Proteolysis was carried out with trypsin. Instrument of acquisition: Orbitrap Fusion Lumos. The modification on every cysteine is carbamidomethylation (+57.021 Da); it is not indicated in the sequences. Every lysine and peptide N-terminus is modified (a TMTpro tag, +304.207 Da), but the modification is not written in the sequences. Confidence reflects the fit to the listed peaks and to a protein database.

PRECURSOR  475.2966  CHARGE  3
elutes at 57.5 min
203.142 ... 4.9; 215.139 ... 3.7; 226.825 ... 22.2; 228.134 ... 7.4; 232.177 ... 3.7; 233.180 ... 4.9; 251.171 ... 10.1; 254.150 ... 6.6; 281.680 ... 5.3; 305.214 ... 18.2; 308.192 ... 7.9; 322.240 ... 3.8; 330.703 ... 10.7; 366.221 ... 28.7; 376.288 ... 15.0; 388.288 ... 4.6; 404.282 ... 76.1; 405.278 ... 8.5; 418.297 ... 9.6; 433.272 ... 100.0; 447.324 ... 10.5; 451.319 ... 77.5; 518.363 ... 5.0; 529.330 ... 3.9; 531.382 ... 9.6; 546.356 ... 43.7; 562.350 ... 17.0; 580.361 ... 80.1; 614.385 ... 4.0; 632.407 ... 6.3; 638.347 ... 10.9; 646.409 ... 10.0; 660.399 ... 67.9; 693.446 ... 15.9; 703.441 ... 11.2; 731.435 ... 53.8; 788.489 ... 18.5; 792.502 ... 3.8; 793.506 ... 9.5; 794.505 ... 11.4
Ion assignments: y_1 +K (451.32); y_2 +E (580.36); y_3 +L (693.45); b_1 +Q (433.27); b_2 +L (546.36); b_3 +N (660.40); b_4 +A (731.44); y_2-H2O (562.35); y_2-H2O^2 (281.68); b_2-NH3 (529.33); a_1 (405.28); a_2 (518.36); a_3 (632.41); a_4 (703.44); internal LN (228.13); cleaved tag (305.21)
Top hit: QLNALEK (99%)
PTMs: only the fixed ones | Calculated mass: 1422.8692 Da | Explained intensity: 63% | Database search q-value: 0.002 | Stretches of unproven order: none